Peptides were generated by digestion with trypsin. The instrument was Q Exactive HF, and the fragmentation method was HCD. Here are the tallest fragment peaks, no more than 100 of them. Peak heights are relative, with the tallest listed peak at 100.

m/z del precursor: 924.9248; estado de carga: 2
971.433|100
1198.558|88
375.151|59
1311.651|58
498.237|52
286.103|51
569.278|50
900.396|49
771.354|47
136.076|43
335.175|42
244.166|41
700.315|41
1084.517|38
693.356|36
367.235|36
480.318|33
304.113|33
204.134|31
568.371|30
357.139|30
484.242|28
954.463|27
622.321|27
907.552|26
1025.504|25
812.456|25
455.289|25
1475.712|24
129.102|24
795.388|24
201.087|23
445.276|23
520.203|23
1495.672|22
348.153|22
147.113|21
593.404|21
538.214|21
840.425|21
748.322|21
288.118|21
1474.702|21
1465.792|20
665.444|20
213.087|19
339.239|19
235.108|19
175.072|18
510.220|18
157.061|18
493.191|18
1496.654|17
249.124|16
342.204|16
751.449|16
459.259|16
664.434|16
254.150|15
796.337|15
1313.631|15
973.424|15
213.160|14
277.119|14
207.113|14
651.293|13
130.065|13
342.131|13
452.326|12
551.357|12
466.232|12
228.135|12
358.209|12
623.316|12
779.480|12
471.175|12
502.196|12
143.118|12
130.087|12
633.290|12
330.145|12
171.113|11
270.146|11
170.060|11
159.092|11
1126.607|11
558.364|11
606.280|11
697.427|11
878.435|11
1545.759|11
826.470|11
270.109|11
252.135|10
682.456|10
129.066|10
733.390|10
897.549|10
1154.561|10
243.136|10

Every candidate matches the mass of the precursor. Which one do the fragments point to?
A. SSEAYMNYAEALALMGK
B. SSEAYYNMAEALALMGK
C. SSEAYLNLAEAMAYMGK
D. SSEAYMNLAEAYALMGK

Select C (SSEAYLNLAEAMAYMGK).

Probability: 0.99
Annotation: y1 at 147.113, y2 at 204.134, y3 at 335.175, y4 at 498.237, y5 at 569.278, y6 at 700.315, y7 at 771.354, y8 at 900.396, y9 at 971.433, y10 at 1084.517, y11 at 1198.558, y12 at 1311.651, y13 at 1474.702, y14 at 1545.759, b2 at 175.072, b3 at 304.113, b4 at 375.151, b5 at 538.214, b6 at 651.293, b8 at 878.435, y1-18 at 129.102, y1-17 at 130.087, b2-18 at 157.061, b3-18 at 286.103, b4-18 at 357.139, b5-18 at 520.203, b6-18 at 633.290, b7-17 at 748.322, a5 at 510.220, internal-EA at 201.087, internal-AY-28 at 207.113, internal-LN at 228.135, internal-AY at 235.108, internal-SEA-18 at 270.109, internal-SEA at 288.118, imm. Y at 136.076, y13 isotope at 1475.712